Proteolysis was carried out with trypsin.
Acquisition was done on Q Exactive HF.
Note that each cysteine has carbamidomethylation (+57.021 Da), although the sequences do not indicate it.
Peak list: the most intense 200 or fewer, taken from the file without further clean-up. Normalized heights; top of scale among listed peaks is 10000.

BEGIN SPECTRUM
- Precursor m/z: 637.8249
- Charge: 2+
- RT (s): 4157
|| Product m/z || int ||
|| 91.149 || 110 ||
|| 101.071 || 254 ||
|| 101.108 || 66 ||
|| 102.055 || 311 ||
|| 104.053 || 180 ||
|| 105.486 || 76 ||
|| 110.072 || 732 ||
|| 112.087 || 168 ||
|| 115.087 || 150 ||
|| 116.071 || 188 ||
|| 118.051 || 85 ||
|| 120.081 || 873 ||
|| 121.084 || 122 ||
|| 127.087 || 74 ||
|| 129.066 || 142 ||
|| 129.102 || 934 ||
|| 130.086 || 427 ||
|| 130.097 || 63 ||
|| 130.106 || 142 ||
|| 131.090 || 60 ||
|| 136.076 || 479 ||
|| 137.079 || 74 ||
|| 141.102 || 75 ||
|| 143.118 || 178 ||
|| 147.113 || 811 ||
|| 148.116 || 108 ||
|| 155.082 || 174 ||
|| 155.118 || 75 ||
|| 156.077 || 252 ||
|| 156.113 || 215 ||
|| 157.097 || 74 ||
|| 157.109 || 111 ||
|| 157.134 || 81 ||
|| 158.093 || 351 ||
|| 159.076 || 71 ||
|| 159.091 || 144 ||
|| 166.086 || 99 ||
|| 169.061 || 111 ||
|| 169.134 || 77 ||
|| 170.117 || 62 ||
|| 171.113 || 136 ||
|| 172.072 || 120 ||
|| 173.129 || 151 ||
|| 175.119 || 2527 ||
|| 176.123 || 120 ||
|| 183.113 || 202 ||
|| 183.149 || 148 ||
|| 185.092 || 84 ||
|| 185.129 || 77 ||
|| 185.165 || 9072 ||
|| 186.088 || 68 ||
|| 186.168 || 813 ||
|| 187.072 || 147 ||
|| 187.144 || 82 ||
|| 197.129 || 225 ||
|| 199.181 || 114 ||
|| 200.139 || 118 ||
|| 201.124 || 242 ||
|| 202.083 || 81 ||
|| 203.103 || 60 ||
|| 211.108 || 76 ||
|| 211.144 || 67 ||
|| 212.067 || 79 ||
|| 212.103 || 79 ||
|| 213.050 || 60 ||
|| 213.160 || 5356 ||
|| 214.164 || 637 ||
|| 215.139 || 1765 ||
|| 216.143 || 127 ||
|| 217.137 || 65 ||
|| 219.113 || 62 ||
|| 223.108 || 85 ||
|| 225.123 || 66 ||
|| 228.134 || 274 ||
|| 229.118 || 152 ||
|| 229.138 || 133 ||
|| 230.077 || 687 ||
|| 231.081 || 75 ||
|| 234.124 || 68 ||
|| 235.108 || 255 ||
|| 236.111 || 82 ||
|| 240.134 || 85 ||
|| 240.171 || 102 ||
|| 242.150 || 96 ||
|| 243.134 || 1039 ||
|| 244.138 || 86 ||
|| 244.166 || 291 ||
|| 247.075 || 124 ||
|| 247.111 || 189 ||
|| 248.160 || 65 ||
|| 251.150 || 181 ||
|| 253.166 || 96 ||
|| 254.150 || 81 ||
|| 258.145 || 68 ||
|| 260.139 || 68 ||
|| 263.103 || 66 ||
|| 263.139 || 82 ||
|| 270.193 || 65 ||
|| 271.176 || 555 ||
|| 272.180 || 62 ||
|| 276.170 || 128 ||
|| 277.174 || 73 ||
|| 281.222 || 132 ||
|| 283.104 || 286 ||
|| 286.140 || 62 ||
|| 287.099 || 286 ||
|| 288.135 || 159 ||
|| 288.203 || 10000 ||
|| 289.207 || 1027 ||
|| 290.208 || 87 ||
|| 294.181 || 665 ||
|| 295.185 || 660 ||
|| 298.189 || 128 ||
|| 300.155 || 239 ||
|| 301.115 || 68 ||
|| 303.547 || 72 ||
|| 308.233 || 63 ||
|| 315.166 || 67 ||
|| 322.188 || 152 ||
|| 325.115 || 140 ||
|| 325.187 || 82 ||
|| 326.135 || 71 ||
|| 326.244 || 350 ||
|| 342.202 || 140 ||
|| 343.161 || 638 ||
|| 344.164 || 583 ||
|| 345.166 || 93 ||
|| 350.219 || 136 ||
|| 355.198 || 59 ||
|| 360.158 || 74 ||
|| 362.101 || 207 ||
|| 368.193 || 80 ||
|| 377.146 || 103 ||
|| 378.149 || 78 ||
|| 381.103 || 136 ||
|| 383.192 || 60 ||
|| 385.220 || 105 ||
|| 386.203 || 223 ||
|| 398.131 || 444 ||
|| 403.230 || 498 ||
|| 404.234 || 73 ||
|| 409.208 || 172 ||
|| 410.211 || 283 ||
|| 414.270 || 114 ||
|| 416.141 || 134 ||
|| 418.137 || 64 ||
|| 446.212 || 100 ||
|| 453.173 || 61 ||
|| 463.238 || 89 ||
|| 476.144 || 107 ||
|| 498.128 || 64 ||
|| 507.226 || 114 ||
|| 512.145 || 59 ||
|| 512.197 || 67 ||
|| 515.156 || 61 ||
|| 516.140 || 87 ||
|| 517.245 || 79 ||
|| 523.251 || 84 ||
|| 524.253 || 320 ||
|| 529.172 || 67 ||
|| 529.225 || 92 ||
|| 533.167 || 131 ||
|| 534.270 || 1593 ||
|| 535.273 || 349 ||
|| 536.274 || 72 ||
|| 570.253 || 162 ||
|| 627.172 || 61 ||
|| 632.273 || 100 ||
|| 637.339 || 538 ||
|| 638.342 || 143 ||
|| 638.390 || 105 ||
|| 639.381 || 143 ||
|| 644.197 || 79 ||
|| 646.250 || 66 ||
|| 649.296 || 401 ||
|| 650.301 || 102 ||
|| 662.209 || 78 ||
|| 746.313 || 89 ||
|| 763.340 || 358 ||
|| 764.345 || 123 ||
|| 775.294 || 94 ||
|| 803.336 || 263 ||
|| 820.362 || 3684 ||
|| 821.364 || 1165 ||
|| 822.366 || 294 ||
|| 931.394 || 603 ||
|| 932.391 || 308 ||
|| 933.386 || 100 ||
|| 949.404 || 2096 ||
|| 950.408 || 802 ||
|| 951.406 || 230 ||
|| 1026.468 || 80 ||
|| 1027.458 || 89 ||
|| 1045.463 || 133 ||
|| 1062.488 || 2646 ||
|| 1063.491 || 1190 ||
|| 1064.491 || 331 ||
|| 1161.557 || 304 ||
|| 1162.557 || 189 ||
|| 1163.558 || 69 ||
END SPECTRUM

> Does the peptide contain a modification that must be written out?
No, there is none to report.

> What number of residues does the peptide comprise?
It contains 11 residues.

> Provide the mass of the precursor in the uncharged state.
1273.635 Da. Working: subtract the proton mass 1.00728 from the m/z, then multiply by 2.

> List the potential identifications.
IVLEGNDMDIR (confidence 99%)

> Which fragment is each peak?
102.06 is imm(E) | 104.05 is imm(M) | 112.09 is imm(R-NH3) | 157.11 is y1-H2O | 158.09 is y1-NH3 | 159.08 is internal EG-CO | 169.06 is internal EG-H2O | 172.07 is internal GN | 175.12 is y1 | 176.12 is y1 isotope | 185.17 is a2 | 186.17 is a2 isotope | 187.07 is internal EG | 201.12 is internal DI-CO | 202.08 is internal ND-CO | 213.16 is b2 | 214.16 is b2 isotope | 215.14 is internal LE-CO | 216.14 is internal LE-CO isotope | 225.12 is internal LE-H2O | 229.12 is internal DI | 230.08 is internal ND | 231.08 is internal ND isotope | 243.13 is internal LE | 244.14 is internal LE isotope | 247.08 is internal DM | 270.19 is y2-H2O | 271.18 is y2-NH3 | 272.18 is y2-NH3 isotope | 283.10 is internal EGN-H2O | 287.10 is internal GND | 288.20 is y2 | 289.21 is y2 isotope | 290.21 is y2 2nd isotope | 300.16 is internal LEG | 301.12 is internal EGN | 308.23 is b3-H2O | 326.24 is b3 | 342.20 is internal VLE | 360.16 is internal MDI | 362.10 is internal DMD | 385.22 is y3-H2O | 386.20 is y3-NH3 | 403.23 is y3 | 404.23 is y3 isotope | 416.14 is internal EGND | 418.14 is internal GNDM | 476.14 is internal NDMD | 517.25 is y4-NH3 | 534.27 is y4 | 535.27 is y4 isotope | 536.27 is y4 2nd isotope | 632.27 is y5-NH3 | 649.30 is y5 | 650.30 is y5 isotope | 746.31 is y6-NH3 | 763.34 is y6 | 764.35 is y6 isotope | 803.34 is y7-NH3 | 820.36 is y7 | 821.36 is y7 isotope | 822.37 is y7 2nd isotope | 931.39 is y8-H2O | 932.39 is y8-H2O isotope | 933.39 is y8-H2O 2nd isotope | 949.40 is y8 | 950.41 is y8 isotope | 951.41 is y8 2nd isotope | 1045.46 is y9-NH3 | 1062.49 is y9 | 1063.49 is y9 isotope | 1064.49 is y9 2nd isotope | 1161.56 is y10 | 1162.56 is y10 isotope | 1163.56 is y10 2nd isotope